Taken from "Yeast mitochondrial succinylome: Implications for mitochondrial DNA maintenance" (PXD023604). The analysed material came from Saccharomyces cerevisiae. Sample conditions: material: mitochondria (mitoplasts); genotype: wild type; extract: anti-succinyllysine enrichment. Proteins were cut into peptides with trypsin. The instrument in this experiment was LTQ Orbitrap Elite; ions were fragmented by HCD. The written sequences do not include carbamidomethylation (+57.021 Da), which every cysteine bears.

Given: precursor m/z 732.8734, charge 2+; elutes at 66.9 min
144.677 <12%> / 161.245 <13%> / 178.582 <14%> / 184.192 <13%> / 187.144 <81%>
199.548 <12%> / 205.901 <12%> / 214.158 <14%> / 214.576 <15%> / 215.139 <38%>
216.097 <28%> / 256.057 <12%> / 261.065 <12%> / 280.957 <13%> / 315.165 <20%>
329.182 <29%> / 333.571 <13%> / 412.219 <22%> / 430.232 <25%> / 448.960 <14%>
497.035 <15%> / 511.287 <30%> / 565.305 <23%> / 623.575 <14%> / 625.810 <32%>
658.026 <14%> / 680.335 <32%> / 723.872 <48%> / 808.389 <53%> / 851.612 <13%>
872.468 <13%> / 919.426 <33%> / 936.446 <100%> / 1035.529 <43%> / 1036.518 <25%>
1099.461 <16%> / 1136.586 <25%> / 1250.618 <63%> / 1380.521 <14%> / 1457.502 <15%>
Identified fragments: 565.31 y5+; 680.34 y6+ +D; 808.39 y7+ +Q; 936.45 y8+ +Q; 1035.53 y9+ +V; 1136.59 y10+ +T; 1250.62 y11+ +N; 625.81 y11++; 215.14 b2+ +TL; 329.18 b3+ +N; 430.23 b4+ +T; 919.43 y8-NH3+; 412.22 b4-H2O+; 511.29 b5-H2O+; 187.14 a2+; 723.87 precursor-H2O++; 216.10 int NT
First choice: TLNTVQQDGIM(+15.99)TK
Match probability: 99%
Explained intensity: 68%
Bond coverage: 7 of 12
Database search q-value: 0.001
Source protein: Isocitrate dehydrogenase [NADP], mitochondrial (IDP1, P21954)
Species: Saccharomyces cerevisiae
Precursor neutral mass: 1463.732 Da